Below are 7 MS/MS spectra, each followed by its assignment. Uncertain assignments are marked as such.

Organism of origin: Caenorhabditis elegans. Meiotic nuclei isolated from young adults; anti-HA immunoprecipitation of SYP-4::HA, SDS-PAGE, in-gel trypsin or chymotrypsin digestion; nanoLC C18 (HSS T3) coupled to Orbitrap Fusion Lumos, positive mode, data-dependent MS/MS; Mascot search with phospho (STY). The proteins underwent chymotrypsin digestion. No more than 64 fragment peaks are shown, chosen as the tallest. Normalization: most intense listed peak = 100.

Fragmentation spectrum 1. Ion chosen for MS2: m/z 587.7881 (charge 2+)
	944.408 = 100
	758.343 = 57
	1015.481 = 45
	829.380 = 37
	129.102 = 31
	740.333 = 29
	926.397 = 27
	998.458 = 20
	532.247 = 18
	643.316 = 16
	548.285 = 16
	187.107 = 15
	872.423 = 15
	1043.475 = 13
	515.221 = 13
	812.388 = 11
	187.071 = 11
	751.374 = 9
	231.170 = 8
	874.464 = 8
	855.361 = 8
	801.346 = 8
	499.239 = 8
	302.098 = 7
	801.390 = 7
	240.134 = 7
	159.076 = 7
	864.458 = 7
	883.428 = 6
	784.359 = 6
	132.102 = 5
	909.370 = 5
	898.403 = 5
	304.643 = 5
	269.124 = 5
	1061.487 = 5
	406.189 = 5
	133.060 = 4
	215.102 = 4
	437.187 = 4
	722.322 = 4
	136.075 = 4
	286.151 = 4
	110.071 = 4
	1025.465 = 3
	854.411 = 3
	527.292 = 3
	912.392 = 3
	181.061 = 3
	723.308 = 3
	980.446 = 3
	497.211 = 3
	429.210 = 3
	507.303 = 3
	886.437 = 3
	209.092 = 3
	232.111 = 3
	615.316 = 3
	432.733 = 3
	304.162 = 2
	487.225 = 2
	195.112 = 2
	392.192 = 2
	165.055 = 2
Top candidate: ERDNKDADVL (confident, 99%)
Mods: none; Calculated mass: 1173.5626 Da; Precursor error: -0.8 ppm; Share of listed intensity explained: 62%; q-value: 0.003; From protein: Coatomer subunit epsilon (cope-1, O62246)
Fragment annotation:
	944.408 = 100 <b8+>
	758.343 = 57 <b6+>
	1015.481 = 45 <a9+>
	829.380 = 37 <b7+>
	129.102 = 31 <unknown>
	740.333 = 29 <b6-H2O+>
	926.397 = 27 <b8-H2O+>
	998.458 = 20 <unknown>
	532.247 = 18 <unknown>
	643.316 = 16 <b5+>
	548.285 = 16 <unknown>
	187.107 = 15 <int DV-CO>
	872.423 = 15 <unknown>
	1043.475 = 13 <b9+>
	515.221 = 13 <b4+>
	812.388 = 11 <unknown>
	187.071 = 11 <int DA>
	751.374 = 9 <unknown>
	231.170 = 8 <y2+>
	874.464 = 8 <unknown>
	855.361 = 8 <unknown>
	801.346 = 8 <unknown>
	499.239 = 8 <unknown>
	302.098 = 7 <int DAD>
	801.390 = 7 <a7+>
	240.134 = 7 <unknown>
	159.076 = 7 <int DA-CO>
	864.458 = 7 <unknown>
	883.428 = 6 <unknown>
	784.359 = 6 <unknown>
	132.102 = 5 <y1+>
	909.370 = 5 <unknown>
	898.403 = 5 <unknown>
	304.643 = 5 <unknown>
	269.124 = 5 <b2-NH3+>
	1061.487 = 5 <unknown>
	406.189 = 5 <b7-H2O++>
	133.060 = 4 <unknown>
	215.102 = 4 <int DV>
	437.187 = 4 <unknown>
	722.322 = 4 <unknown>
	136.075 = 4 <unknown>
	286.151 = 4 <b2+>
	110.071 = 4 <unknown>
	1025.465 = 3 <b9-H2O+>
	854.411 = 3 <unknown>
	527.292 = 3 <unknown>
	912.392 = 3 <unknown>
	181.061 = 3 <unknown>
	723.308 = 3 <unknown>
	980.446 = 3 <unknown>
	497.211 = 3 <b4-H2O+>
	429.210 = 3 <int NKDA>
	507.303 = 3 <unknown>
	886.437 = 3 <unknown>
	209.092 = 3 <unknown>
	232.111 = 3 <unknown>
	615.316 = 3 <unknown>
	432.733 = 3 <unknown>
	304.162 = 2 <unknown>
	487.225 = 2 <a4+>
	195.112 = 2 <unknown>
	392.192 = 2 <unknown>
	165.055 = 2 <unknown>

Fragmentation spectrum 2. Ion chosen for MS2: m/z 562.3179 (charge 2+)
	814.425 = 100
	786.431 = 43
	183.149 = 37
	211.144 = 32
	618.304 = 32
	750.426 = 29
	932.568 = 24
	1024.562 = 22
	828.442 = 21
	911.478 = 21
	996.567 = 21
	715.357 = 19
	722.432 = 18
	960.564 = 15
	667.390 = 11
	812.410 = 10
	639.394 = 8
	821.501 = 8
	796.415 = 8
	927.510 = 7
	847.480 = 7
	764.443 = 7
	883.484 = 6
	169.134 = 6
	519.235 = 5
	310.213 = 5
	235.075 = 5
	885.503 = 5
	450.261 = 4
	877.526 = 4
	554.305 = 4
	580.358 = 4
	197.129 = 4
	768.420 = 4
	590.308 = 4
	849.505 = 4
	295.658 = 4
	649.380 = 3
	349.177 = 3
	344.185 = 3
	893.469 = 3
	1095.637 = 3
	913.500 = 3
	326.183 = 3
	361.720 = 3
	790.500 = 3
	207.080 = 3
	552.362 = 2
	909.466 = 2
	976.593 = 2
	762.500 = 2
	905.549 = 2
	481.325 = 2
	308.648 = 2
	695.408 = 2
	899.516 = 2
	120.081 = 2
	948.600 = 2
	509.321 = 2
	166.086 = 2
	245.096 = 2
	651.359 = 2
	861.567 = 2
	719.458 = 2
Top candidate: IPVM[Oxidation]LEHRL (likely, 75%); alternatively LPVPVRGWEA (unlikely, 10%)
The evidence is split between these peptides.
Fragment annotation (first sequence):
	814.425 = 100 <y6+>
	786.431 = 43 <unknown>
	183.149 = 37 <a2+>
	211.144 = 32 <b2+>
	618.304 = 32 <unknown>
	750.426 = 29 <y6-CH4SO+>
	932.568 = 24 <unknown>
	1024.562 = 22 <unknown>
	828.442 = 21 <unknown>
	911.478 = 21 <unknown>
	996.567 = 21 <unknown>
	715.357 = 19 <unknown>
	722.432 = 18 <unknown>
	960.564 = 15 <unknown>
	667.390 = 11 <y5+>
	812.410 = 10 <unknown>
	639.394 = 8 <unknown>
	821.501 = 8 <unknown>
	796.415 = 8 <y6-H2O+>
	927.510 = 7 <unknown>
	847.480 = 7 <unknown>
	764.443 = 7 <unknown>
	883.484 = 6 <unknown>
	169.134 = 6 <unknown>
	519.235 = 5 <unknown>
	310.213 = 5 <b3+>
	235.075 = 5 <unknown>
	885.503 = 5 <unknown>
	450.261 = 4 <unknown>
	877.526 = 4 <unknown>
	554.305 = 4 <y4+>
	580.358 = 4 <unknown>
	197.129 = 4 <unknown>
	768.420 = 4 <unknown>
	590.308 = 4 <unknown>
	849.505 = 4 <unknown>
	295.658 = 4 <unknown>
	649.380 = 3 <y5-H2O+>
	349.177 = 3 <unknown>
	344.185 = 3 <unknown>
	893.469 = 3 <unknown>
	1095.637 = 3 <unknown>
	913.500 = 3 <y7+>
	326.183 = 3 <unknown>
	361.720 = 3 <unknown>
	790.500 = 3 <unknown>
	207.080 = 3 <unknown>
	552.362 = 2 <unknown>
	909.466 = 2 <unknown>
	976.593 = 2 <unknown>
	762.500 = 2 <unknown>
	905.549 = 2 <unknown>
	481.325 = 2 <unknown>
	308.648 = 2 <unknown>
	695.408 = 2 <unknown>
	899.516 = 2 <unknown>
	120.081 = 2 <unknown>
	948.600 = 2 <unknown>
	509.321 = 2 <unknown>
	166.086 = 2 <unknown>
	245.096 = 2 <unknown>
	651.359 = 2 <unknown>
	861.567 = 2 <unknown>
	719.458 = 2 <unknown>

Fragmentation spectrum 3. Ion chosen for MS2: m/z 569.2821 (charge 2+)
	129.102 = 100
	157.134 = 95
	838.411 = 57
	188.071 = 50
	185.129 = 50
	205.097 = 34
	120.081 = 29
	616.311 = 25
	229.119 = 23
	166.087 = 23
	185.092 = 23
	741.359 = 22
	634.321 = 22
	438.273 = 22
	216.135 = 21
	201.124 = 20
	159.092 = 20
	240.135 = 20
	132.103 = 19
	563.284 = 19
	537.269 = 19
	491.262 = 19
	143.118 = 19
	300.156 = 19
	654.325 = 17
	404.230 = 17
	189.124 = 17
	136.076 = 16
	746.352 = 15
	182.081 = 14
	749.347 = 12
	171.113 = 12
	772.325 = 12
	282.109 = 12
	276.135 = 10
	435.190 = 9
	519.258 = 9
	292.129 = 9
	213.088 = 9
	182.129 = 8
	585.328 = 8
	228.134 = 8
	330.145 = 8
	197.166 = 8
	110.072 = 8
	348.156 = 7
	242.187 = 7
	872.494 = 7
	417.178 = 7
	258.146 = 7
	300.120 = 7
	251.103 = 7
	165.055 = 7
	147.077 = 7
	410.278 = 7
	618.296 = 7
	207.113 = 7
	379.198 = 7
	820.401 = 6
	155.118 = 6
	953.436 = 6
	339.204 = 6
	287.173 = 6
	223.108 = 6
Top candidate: ALDPSYSKAW (confident, 99%)
Mods: none; Calculated mass: 1136.5502 Da; Precursor error: -0.5 ppm; Share of listed intensity explained: 43%; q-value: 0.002; From protein: SGTA homodimerisation domain-containing protein (sgt-1, Q21746)
Fragment annotation:
	129.102 = 100 <unknown>
	157.134 = 95 <a2+>
	838.411 = 57 <y7+>
	188.071 = 50 <unknown>
	185.129 = 50 <b2+>
	205.097 = 34 <y1+>
	120.081 = 29 <unknown>
	616.311 = 25 <unknown>
	229.119 = 23 <unknown>
	166.087 = 23 <unknown>
	185.092 = 23 <unknown>
	741.359 = 22 <y6+>
	634.321 = 22 <int PSYSKA>
	438.273 = 22 <unknown>
	216.135 = 21 <unknown>
	201.124 = 20 <unknown>
	159.092 = 20 <imm W>
	240.135 = 20 <unknown>
	132.103 = 19 <unknown>
	563.284 = 19 <int PSYSK>
	537.269 = 19 <unknown>
	491.262 = 19 <y4+>
	143.118 = 19 <unknown>
	300.156 = 19 <b3+>
	654.325 = 17 <y5+>
	404.230 = 17 <y3+>
	189.124 = 17 <unknown>
	136.076 = 16 <imm Y>
	746.352 = 15 <unknown>
	182.081 = 14 <unknown>
	749.347 = 12 <unknown>
	171.113 = 12 <unknown>
	772.325 = 12 <unknown>
	282.109 = 12 <int DPS-H2O>
	276.135 = 10 <y2+>
	435.190 = 9 <int PSYS>
	519.258 = 9 <unknown>
	292.129 = 9 <unknown>
	213.088 = 9 <unknown>
	182.129 = 8 <unknown>
	585.328 = 8 <unknown>
	228.134 = 8 <unknown>
	330.145 = 8 <int PSY-H2O>
	197.166 = 8 <unknown>
	110.072 = 8 <unknown>
	348.156 = 7 <int PSY>
	242.187 = 7 <unknown>
	872.494 = 7 <unknown>
	417.178 = 7 <unknown>
	258.146 = 7 <unknown>
	300.120 = 7 <int DPS>
	251.103 = 7 <unknown>
	165.055 = 7 <unknown>
	147.077 = 7 <unknown>
	410.278 = 7 <unknown>
	618.296 = 7 <unknown>
	207.113 = 7 <unknown>
	379.198 = 7 <b4-H2O+>
	820.401 = 6 <y7-H2O+>
	155.118 = 6 <unknown>
	953.436 = 6 <y8+>
	339.204 = 6 <unknown>
	287.173 = 6 <int SKA>
	223.108 = 6 <unknown>

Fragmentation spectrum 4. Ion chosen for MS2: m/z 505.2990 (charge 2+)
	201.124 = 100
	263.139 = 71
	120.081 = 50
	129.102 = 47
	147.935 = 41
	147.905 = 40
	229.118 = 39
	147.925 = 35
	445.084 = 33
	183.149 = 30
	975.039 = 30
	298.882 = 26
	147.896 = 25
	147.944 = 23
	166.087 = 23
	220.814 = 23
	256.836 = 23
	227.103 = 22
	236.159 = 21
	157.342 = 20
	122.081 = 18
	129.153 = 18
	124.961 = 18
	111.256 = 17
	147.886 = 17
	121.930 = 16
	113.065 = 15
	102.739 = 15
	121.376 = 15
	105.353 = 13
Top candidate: not identified

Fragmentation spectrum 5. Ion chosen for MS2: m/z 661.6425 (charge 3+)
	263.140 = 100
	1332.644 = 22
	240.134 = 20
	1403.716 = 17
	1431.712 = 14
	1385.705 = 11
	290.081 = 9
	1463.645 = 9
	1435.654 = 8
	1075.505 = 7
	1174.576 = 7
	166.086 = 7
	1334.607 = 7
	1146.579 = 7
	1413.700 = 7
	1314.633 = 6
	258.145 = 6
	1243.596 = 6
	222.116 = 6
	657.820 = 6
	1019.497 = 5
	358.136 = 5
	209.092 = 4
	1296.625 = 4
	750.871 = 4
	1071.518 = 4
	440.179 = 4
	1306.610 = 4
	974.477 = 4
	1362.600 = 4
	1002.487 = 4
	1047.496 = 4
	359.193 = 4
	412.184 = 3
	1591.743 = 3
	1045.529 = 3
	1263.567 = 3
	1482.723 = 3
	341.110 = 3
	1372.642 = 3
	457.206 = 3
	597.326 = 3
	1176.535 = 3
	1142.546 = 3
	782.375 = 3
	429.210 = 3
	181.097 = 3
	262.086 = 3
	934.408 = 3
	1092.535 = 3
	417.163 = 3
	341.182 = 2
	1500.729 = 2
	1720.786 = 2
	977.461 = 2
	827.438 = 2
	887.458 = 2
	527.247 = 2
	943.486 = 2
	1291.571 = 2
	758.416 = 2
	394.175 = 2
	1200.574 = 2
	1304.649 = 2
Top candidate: EKTADEIRSSTGGVC[Carbamidomethyl]EPF (probable, 90%)
Mods: carbamidomethylation on C15; Calculated mass: 1981.9051 Da; Precursor error: +0.3 ppm; Share of listed intensity explained: 57%; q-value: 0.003; From protein: Uncharacterized oxidoreductase F53C11.3 (decr-1.1, Q93761)
Fragment annotation:
	263.140 = 100 <y2+>
	1332.644 = 22 <b13+>
	240.134 = 20 <b2-H2O+>
	1403.716 = 17 <a14+>
	1431.712 = 14 <b14+>
	1385.705 = 11 <unknown>
	290.081 = 9 <int C[Carbamidomethyl]E>
	1463.645 = 9 <unknown>
	1435.654 = 8 <unknown>
	1075.505 = 7 <unknown>
	1174.576 = 7 <unknown>
	166.086 = 7 <y1+>
	1334.607 = 7 <unknown>
	1146.579 = 7 <unknown>
	1413.700 = 7 <b14-H2O+>
	1314.633 = 6 <b13-H2O+>
	258.145 = 6 <b2+>
	1243.596 = 6 <unknown>
	222.116 = 6 <unknown>
	657.820 = 6 <b13-H2O++>
	1019.497 = 5 <unknown>
	358.136 = 5 <unknown>
	209.092 = 4 <unknown>
	1296.625 = 4 <unknown>
	750.871 = 4 <unknown>
	1071.518 = 4 <unknown>
	440.179 = 4 <unknown>
	1306.610 = 4 <unknown>
	974.477 = 4 <unknown>
	1362.600 = 4 <unknown>
	1002.487 = 4 <unknown>
	1047.496 = 4 <unknown>
	359.193 = 4 <b3+>
	412.184 = 3 <unknown>
	1591.743 = 3 <b15+>
	1045.529 = 3 <unknown>
	1263.567 = 3 <unknown>
	1482.723 = 3 <unknown>
	341.110 = 3 <unknown>
	1372.642 = 3 <unknown>
	457.206 = 3 <unknown>
	597.326 = 3 <unknown>
	1176.535 = 3 <unknown>
	1142.546 = 3 <unknown>
	782.375 = 3 <unknown>
	429.210 = 3 <unknown>
	181.097 = 3 <unknown>
	262.086 = 3 <int C[Carbamidomethyl]E-CO>
	934.408 = 3 <unknown>
	1092.535 = 3 <unknown>
	417.163 = 3 <int TADE>
	341.182 = 2 <b3-H2O+>
	1500.729 = 2 <unknown>
	1720.786 = 2 <b16+>
	977.461 = 2 <unknown>
	827.438 = 2 <unknown>
	887.458 = 2 <unknown>
	527.247 = 2 <b5-H2O+>
	943.486 = 2 <b8+>
	1291.571 = 2 <unknown>
	758.416 = 2 <unknown>
	394.175 = 2 <unknown>
	1200.574 = 2 <unknown>
	1304.649 = 2 <a13+>

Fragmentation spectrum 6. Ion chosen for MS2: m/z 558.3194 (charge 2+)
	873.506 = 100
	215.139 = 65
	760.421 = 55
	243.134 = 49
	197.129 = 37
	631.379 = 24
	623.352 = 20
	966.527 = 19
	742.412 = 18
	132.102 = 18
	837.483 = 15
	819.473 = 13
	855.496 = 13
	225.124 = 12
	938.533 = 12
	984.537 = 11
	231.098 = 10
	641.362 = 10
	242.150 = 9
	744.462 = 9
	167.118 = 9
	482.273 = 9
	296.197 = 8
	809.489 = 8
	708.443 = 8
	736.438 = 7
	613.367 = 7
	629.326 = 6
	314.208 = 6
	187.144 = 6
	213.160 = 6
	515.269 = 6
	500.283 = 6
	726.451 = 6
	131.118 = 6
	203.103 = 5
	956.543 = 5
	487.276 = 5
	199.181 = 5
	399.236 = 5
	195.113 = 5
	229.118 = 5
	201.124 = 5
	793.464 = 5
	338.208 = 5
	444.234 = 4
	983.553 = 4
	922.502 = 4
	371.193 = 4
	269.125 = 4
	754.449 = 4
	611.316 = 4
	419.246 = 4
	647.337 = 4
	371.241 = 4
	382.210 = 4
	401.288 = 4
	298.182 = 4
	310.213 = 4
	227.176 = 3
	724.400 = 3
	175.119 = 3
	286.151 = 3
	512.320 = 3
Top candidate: ELIERITEL (confident, 99%)
Mods: none; Calculated mass: 1114.6234 Da; Precursor error: +0.8 ppm; Share of listed intensity explained: 69%; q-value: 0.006; From protein: LEM protein 2 (lem-2, Q9XTB5)
Fragment annotation:
	873.506 = 100 <y7+>
	215.139 = 65 <a2+>
	760.421 = 55 <y6+>
	243.134 = 49 <b2+>
	197.129 = 37 <unknown>
	631.379 = 24 <y5+>
	623.352 = 20 <b5-H2O+>
	966.527 = 19 <b8-H2O+>
	742.412 = 18 <y6-H2O+>
	132.102 = 18 <y1+>
	837.483 = 15 <b7-H2O+>
	819.473 = 13 <unknown>
	855.496 = 13 <b7+>
	225.124 = 12 <b2-H2O+>
	938.533 = 12 <unknown>
	984.537 = 11 <b8+>
	231.098 = 10 <int TE>
	641.362 = 10 <b5+>
	242.150 = 9 <unknown>
	744.462 = 9 <unknown>
	167.118 = 9 <unknown>
	482.273 = 9 <unknown>
	296.197 = 8 <unknown>
	809.489 = 8 <unknown>
	708.443 = 8 <unknown>
	736.438 = 7 <b6-H2O+>
	613.367 = 7 <y5-H2O+>
	629.326 = 6 <unknown>
	314.208 = 6 <unknown>
	187.144 = 6 <unknown>
	213.160 = 6 <unknown>
	515.269 = 6 <unknown>
	500.283 = 6 <int ERIT>
	726.451 = 6 <a6+>
	131.118 = 6 <unknown>
	203.103 = 5 <int TE-CO>
	956.543 = 5 <a8+>
	487.276 = 5 <unknown>
	199.181 = 5 <int LI-CO>
	399.236 = 5 <int IER>
	195.113 = 5 <unknown>
	229.118 = 5 <unknown>
	201.124 = 5 <unknown>
	793.464 = 5 <unknown>
	338.208 = 5 <b3-H2O+>
	444.234 = 4 <unknown>
	983.553 = 4 <unknown>
	922.502 = 4 <unknown>
	371.193 = 4 <unknown>
	269.125 = 4 <unknown>
	754.449 = 4 <b6+>
	611.316 = 4 <unknown>
	419.246 = 4 <b7-H2O++>
	647.337 = 4 <unknown>
	371.241 = 4 <int RIT>
	382.210 = 4 <unknown>
	401.288 = 4 <unknown>
	298.182 = 4 <unknown>
	310.213 = 4 <unknown>
	227.176 = 3 <int LI>
	724.400 = 3 <unknown>
	175.119 = 3 <unknown>
	286.151 = 3 <int ER>
	512.320 = 3 <int LIER>

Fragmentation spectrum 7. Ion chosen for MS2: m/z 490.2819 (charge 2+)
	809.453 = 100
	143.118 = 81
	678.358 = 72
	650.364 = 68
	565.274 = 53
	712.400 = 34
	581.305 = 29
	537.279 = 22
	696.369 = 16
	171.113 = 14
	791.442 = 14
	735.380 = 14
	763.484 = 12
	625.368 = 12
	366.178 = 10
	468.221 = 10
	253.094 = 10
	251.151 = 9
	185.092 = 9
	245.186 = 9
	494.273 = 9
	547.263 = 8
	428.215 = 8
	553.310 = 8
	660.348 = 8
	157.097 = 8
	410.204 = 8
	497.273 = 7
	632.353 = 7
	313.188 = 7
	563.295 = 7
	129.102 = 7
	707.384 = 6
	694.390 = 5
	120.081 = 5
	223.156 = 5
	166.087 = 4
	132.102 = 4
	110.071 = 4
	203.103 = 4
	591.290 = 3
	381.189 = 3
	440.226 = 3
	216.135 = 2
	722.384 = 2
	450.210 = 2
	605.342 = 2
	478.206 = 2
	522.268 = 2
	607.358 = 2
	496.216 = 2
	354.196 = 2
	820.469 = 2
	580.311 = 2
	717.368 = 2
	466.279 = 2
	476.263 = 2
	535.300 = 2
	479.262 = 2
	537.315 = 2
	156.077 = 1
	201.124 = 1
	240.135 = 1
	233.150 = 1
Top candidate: GLPSKDHIL (confident, 98%)
Mods: none; Calculated mass: 978.5498 Da; Precursor error: -0.6 ppm; Share of listed intensity explained: 68%; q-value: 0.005
Fragment annotation:
	809.453 = 100 <y7+>
	143.118 = 81 <a2+>
	678.358 = 72 <int PSKDHI>
	650.364 = 68 <unknown>
	565.274 = 53 <int PSKDH>
	712.400 = 34 <y6+>
	581.305 = 29 <unknown>
	537.279 = 22 <unknown>
	696.369 = 16 <unknown>
	171.113 = 14 <b2+>
	791.442 = 14 <y7-H2O+>
	735.380 = 14 <b7+>
	763.484 = 12 <unknown>
	625.368 = 12 <y5+>
	366.178 = 10 <int DHI>
	468.221 = 10 <int SKDH>
	253.094 = 10 <int DH>
	251.151 = 9 <int HI>
	185.092 = 9 <int PS>
	245.186 = 9 <y2+>
	494.273 = 9 <int KDHI>
	547.263 = 8 <unknown>
	428.215 = 8 <int PSKD>
	553.310 = 8 <unknown>
	660.348 = 8 <unknown>
	157.097 = 8 <int PS-CO>
	410.204 = 8 <unknown>
	497.273 = 7 <y4+>
	632.353 = 7 <unknown>
	313.188 = 7 <y5++>
	563.295 = 7 <unknown>
	129.102 = 7 <unknown>
	707.384 = 6 <a7+>
	694.390 = 5 <y6-H2O+>
	120.081 = 5 <unknown>
	223.156 = 5 <int HI-CO>
	166.087 = 4 <unknown>
	132.102 = 4 <y1+>
	110.071 = 4 <imm H>
	203.103 = 4 <unknown>
	591.290 = 3 <unknown>
	381.189 = 3 <int KDH>
	440.226 = 3 <unknown>
	216.135 = 2 <int SK>
	722.384 = 2 <unknown>
	450.210 = 2 <unknown>
	605.342 = 2 <unknown>
	478.206 = 2 <unknown>
	522.268 = 2 <unknown>
	607.358 = 2 <y5-H2O+>
	496.216 = 2 <unknown>
	354.196 = 2 <unknown>
	820.469 = 2 <unknown>
	580.311 = 2 <b6-H2O+>
	717.368 = 2 <b7-H2O+>
	466.279 = 2 <unknown>
	476.263 = 2 <unknown>
	535.300 = 2 <unknown>
	479.262 = 2 <y4-H2O+>
	537.315 = 2 <unknown>
	156.077 = 1 <unknown>
	201.124 = 1 <unknown>
	240.135 = 1 <y4-H2O++>
	233.150 = 1 <unknown>